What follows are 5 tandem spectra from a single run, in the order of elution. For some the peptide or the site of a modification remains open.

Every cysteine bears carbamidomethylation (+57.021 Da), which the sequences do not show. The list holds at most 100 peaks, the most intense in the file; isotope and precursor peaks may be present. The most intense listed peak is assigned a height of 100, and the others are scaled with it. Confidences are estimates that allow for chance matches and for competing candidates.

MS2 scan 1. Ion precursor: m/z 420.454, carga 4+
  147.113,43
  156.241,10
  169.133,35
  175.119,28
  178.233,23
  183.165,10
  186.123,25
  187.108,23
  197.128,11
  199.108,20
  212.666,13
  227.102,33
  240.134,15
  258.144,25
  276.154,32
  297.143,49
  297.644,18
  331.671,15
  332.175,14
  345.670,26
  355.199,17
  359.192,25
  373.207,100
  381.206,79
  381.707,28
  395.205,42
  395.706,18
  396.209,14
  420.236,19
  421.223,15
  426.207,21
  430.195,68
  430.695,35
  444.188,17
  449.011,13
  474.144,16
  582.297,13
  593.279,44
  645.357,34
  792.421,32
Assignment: TERHS[+79.9663]PVFSGKPEK 0.80 or T[+79.9663]ERHSPVFSGKPEK 0.15
These differ only in where the modification sits.
Ions assigned (best match):
147.113 y1
169.133 internal PV-CO
186.123 internal GK
187.108 y3++
197.128 internal PV
199.108 internal PE-CO
227.102 internal PE
258.144 y2-H2O
276.154 y2
297.143 b5-H3PO4++
297.644 b5-H3PO4++ isotope
345.670 b6-H3PO4++
355.199 y3-H2O
373.207 y3
395.205 b7-H3PO4++
395.706 b7-H3PO4++ isotope
396.209 b7-H3PO4++ 2nd isotope
444.188 b7++
593.279 b5-H3PO4
645.357 y6
792.421 y7

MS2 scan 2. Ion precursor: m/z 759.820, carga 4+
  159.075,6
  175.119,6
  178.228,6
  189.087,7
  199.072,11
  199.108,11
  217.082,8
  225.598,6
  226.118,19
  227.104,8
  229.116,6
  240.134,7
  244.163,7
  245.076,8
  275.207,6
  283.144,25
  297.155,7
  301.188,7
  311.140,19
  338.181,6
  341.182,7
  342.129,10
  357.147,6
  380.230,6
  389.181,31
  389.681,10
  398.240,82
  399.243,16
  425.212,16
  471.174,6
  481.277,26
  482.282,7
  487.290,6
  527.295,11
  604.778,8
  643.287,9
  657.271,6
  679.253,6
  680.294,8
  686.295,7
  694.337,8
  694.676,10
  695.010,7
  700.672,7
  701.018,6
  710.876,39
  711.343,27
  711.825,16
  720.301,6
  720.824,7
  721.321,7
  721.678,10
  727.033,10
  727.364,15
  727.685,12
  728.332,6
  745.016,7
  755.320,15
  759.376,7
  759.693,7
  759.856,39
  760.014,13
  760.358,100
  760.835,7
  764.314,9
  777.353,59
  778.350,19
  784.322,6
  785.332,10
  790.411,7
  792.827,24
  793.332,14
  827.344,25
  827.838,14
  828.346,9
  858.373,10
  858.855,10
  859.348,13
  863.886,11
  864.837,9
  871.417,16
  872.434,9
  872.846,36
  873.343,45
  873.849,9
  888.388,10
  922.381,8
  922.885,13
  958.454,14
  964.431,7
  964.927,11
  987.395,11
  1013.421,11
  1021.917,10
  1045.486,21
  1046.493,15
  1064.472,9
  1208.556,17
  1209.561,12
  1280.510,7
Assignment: GADDAKEGDGASHTSQGCVESAEPTT[+79.9663]PPGK 0.85
Ions assigned:
301.188 y3
380.230 y4-H2O
389.181 y7++
389.681 y7++ isotope
398.240 y4
399.243 y4 isotope
481.277 y5-H3PO4
482.282 y5-H3PO4 isotope
680.294 y6
755.320 y14++
764.314 b16++
777.353 y7
778.350 y7 isotope
784.322 b17-NH3++
792.827 b17++
793.332 b17++ isotope
859.348 b9
872.846 b18++
873.343 b18++ isotope
873.849 b18++ 2nd isotope
888.388 y8-H2O
922.381 b19++
922.885 b19++ isotope
987.395 b11
1021.917 b21-NH3++
1064.472 y10

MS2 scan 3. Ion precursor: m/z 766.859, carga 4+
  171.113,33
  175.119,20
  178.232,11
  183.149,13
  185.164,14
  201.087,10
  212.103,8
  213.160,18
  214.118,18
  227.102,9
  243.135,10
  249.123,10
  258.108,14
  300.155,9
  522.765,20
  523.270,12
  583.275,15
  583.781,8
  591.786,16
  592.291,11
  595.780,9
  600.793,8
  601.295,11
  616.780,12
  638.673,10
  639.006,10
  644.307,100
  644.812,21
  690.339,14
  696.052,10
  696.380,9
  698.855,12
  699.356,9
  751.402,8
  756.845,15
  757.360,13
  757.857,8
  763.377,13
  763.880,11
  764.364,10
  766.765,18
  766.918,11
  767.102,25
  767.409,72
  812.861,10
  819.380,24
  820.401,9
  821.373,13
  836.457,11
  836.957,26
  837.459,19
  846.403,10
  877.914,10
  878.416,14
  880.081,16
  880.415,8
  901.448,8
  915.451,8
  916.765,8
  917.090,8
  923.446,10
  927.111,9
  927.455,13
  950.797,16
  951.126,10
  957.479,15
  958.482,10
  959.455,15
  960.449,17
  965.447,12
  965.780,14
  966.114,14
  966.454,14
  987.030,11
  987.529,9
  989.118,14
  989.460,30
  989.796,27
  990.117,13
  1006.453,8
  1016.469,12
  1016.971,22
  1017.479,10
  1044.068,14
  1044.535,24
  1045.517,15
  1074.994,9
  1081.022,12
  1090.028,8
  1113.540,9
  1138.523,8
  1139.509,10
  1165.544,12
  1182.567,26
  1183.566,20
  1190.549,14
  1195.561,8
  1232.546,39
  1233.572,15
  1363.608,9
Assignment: VAEQTFIKDDYLETLSS[+79.9663]PKECGLGQR 0.85
Ions assigned:
171.113 b2
175.119 y1
300.155 b3
522.765 y9++
523.270 y9++ isotope
600.793 y11-H3PO4++
601.295 y11-H3PO4++ isotope
690.339 y6
756.845 y13++
812.861 y14-NH3++
819.380 y7
821.373 y14++
877.914 y15++
878.416 y15++ isotope
959.455 y16++
965.447 y24+++
965.780 y24+++ isotope
966.114 y24+++ 2nd isotope
966.454 y24+++ 3rd isotope
989.118 y25+++
989.460 y25+++ isotope
989.796 y25+++ 2nd isotope
1016.971 y17++
1017.479 y17++ isotope
1044.535 y9
1113.540 y10-H3PO4
1138.523 y19++

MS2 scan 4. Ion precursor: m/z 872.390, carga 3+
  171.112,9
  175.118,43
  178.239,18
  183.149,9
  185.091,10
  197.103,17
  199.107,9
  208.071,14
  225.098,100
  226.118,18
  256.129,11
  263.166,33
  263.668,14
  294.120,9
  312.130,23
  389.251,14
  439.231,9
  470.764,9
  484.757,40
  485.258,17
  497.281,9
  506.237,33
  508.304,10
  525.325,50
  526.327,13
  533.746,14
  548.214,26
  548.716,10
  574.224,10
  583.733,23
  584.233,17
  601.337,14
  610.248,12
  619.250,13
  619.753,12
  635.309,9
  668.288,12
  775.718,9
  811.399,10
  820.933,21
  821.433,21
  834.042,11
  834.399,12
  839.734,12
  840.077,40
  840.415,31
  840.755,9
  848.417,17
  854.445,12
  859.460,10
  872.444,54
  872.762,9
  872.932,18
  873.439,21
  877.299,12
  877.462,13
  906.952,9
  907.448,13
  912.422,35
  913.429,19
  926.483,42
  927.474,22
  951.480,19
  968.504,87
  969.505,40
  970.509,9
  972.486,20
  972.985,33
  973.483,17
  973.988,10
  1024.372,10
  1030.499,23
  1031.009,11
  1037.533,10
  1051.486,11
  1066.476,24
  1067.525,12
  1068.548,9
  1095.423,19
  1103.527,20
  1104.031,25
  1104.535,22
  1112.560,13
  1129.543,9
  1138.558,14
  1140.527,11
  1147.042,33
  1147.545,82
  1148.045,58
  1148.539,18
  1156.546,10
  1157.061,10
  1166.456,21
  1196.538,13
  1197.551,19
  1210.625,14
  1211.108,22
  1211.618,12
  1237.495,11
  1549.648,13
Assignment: SHSFDMGDFAAAAAAVPGGYS[+79.9663]PPRR 0.99
Ions assigned:
171.112 internal AV
175.118 y1
197.103 a2
225.098 b2
263.166 y4++
263.668 y4++ isotope
294.120 b3-H2O
312.130 b3
484.757 y9-H3PO4++
485.258 y9-H3PO4++ isotope
508.304 y4-NH3
525.325 y4
526.327 y4 isotope
533.746 y9++
548.214 b10++
548.716 b10++ isotope
574.224 b5
583.733 b11++
584.233 b11++ isotope
610.248 b12-H2O++
619.250 b12++
619.753 b12++ isotope
820.933 y17-H3PO4++
821.433 y17-H3PO4++ isotope
839.734 parent-H3PO4+++
906.952 y19-H3PO4++
907.448 y19-H3PO4++ isotope
968.504 y9-H3PO4
969.505 y9-H3PO4 isotope
970.509 y9-H3PO4 2nd isotope
972.486 y20-H3PO4++
972.985 y20-H3PO4++ isotope
973.483 y20-H3PO4++ 2nd isotope
973.988 y20-H3PO4++ 3rd isotope
1024.372 b9
1066.476 y9
1095.423 b10
1103.527 y22-H3PO4++
1104.031 y22-H3PO4++ isotope
1104.535 y22-H3PO4++ 2nd isotope
1147.042 y23-H3PO4++
1147.545 y10-H2O
1148.539 y10-H2O isotope
1166.456 b11
1237.495 b12

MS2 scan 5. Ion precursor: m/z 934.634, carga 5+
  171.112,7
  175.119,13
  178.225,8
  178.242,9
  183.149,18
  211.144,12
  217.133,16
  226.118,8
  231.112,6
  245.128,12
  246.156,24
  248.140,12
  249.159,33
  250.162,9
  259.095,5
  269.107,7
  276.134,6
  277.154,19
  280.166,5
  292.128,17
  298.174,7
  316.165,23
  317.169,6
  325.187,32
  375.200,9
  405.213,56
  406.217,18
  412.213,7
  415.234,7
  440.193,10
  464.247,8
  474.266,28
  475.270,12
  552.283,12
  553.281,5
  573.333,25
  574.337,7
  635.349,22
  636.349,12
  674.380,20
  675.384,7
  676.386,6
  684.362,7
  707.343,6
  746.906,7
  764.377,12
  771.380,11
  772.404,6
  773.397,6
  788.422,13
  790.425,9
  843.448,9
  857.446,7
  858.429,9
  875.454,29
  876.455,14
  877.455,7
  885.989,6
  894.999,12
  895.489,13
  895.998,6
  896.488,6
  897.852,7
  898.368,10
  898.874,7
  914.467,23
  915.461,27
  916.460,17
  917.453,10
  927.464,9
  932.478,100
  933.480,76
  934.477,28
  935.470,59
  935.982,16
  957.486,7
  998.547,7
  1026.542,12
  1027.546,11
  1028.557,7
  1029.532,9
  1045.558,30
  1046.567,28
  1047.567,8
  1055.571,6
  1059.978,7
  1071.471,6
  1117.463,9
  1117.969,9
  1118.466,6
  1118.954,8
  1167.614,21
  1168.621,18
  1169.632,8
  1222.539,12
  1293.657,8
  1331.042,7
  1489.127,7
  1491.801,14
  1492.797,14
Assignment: IYQFPDCDSDEDEDFKLQDQALKES[+79.9663]IPFAVIGSNTVVEAR 0.50 or IYQFPDCDS[+79.9663]DEDEDFKLQDQALKESIPFAVIGSNTVVEAR 0.40
These differ only in where the modification sits.
Ions assigned (best match):
171.112 internal AV
175.119 y1
183.149 internal IP-CO
211.144 internal IP
217.133 internal FP-CO
245.128 internal FP
246.156 y2
248.140 internal QF-CO
249.159 a2
250.162 a2 isotope
276.134 internal QF
277.154 b2
292.128 internal YQ
316.165 internal PFA
317.169 internal PFA isotope
375.200 y3
405.213 b3
406.217 b3 isotope
415.234 internal PFAV
474.266 y4
475.270 y4 isotope
552.283 b4
553.281 b4 isotope
573.333 y5
574.337 y5 isotope
674.380 y6
675.384 y6 isotope
788.422 y7
857.446 y8-H2O
858.429 y8-NH3
875.454 y8
876.455 y8 isotope
877.455 y8 2nd isotope
914.467 y9-H2O
915.461 y9-NH3
916.460 y9-NH3 isotope
932.478 y9
933.480 y9 isotope
934.477 y9 2nd isotope
1045.558 y10
1046.567 y10 isotope
1047.567 y10 2nd isotope

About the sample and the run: This one is from Mus musculus. Protein digestion was performed with trypsin. MS2 spectra: HCD, acquired on Orbitrap Fusion Lumos.